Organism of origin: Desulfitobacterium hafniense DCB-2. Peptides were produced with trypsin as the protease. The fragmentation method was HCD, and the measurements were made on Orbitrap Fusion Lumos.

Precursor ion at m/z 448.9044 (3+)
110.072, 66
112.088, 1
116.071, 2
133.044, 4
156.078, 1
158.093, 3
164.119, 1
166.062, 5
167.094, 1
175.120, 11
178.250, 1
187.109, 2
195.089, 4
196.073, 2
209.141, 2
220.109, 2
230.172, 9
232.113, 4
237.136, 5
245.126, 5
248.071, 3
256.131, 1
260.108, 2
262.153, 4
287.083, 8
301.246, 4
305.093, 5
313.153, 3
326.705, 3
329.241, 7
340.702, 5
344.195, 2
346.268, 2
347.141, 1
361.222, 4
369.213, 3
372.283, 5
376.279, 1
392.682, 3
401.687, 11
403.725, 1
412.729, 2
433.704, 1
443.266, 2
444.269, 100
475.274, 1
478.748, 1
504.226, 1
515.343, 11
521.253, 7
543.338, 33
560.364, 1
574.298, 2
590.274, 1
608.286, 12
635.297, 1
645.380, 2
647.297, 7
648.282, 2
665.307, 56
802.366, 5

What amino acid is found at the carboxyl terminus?
Arginine, written R.

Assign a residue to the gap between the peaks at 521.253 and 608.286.
For a gap of 87.033, the match is serine (S), with residue mass 87.032.

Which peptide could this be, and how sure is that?
#1 (+229.16)-VDVHGSC(+57.02)VSR - 99%

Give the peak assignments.
* 175.120 = y1
* 262.153 = y2
* 361.222 = y3
* 521.253 = y4
* 608.286 = y5
* 665.307 = y6
* 802.366 = y7
* 401.687 = y7^2
* 329.241 = b1
* 444.269 = b2
* 543.338 = b3
* 340.702 = b4^2
* 369.213 = b5^2
* 412.729 = b6^2
* 158.093 = y1-NH3
* 245.126 = y2-NH3
* 344.195 = y3-NH3
* 504.226 = y4-NH3
* 590.274 = y5-H2O
* 647.297 = y6-H2O
* 648.282 = y6-NH3
* 392.682 = y7-H2O^2
* 403.725 = b6-H2O^2
* 301.246 = a1
* 515.343 = a3
* 167.094 = internal HG-CO
* 187.109 = internal VS
* 195.089 = internal HG
* 209.141 = internal VH-CO
* 232.113 = internal C(+57.02)V-CO
* 237.136 = internal VH
* 248.071 = internal SC(+57.02)
* 260.108 = internal C(+57.02)V
* 287.083 = internal GSC(+57.02)-H2O
* 305.093 = internal GSC(+57.02)
* 347.141 = internal SC(+57.02)V
* 110.072 = imm(H)
* 112.088 = imm(R-NH3)
* 133.044 = imm(C(cam))
* 230.172 = tag ion

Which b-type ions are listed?
b1, b2, b3, b4, b5 and b6.

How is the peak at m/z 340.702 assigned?
m/z: 340.702 | Ion: b4^2 | Description: the first 4 residues (VDVH), charge 2+